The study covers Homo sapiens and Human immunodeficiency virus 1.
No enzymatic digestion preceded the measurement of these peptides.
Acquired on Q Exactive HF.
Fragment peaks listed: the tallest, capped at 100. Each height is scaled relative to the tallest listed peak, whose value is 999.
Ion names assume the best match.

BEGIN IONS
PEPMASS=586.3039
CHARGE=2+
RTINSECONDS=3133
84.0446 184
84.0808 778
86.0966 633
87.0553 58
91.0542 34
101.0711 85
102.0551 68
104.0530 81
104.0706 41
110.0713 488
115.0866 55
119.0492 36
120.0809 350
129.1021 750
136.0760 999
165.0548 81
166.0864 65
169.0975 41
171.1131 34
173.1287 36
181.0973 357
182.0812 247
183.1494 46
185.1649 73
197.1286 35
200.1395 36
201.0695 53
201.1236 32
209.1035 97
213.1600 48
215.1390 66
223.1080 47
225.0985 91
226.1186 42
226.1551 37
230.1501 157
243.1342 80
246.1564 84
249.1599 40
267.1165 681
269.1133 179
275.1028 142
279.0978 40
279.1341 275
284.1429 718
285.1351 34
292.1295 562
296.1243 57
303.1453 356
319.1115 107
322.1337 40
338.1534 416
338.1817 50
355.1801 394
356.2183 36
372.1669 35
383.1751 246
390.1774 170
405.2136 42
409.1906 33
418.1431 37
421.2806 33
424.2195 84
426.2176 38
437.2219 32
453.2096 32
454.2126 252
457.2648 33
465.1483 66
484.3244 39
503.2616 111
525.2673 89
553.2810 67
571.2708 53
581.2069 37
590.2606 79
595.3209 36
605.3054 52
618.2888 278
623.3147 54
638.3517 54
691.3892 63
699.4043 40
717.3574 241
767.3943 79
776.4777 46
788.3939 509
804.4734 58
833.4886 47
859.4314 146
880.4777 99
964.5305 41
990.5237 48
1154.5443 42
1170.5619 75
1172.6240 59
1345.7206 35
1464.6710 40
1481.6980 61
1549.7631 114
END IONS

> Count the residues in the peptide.
The peptide has 9 residues.

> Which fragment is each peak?
182.0812 is y1, 296.1243 is y2, 424.2195 is y3, 525.2673 is y4, 638.3517 is y5, 767.3943 is y6, 880.4777 is y7, 292.1295 is b2, 405.2136 is b3, 990.5237 is b8, 279.0978 is y2-NH3, 275.1028 is b2-NH3, 356.2183 is internal-IEI, 457.2648 is internal-IEIT, 84.0446 is imm(E-H2O), 84.0808 is imm(K-NH3), 86.0966 is imm(L/I), 87.0553 is imm(N), 101.0711 is imm(Q), 102.0551 is imm(E), 136.0760 is imm(Y)

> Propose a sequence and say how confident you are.
YQIEITKNY, very high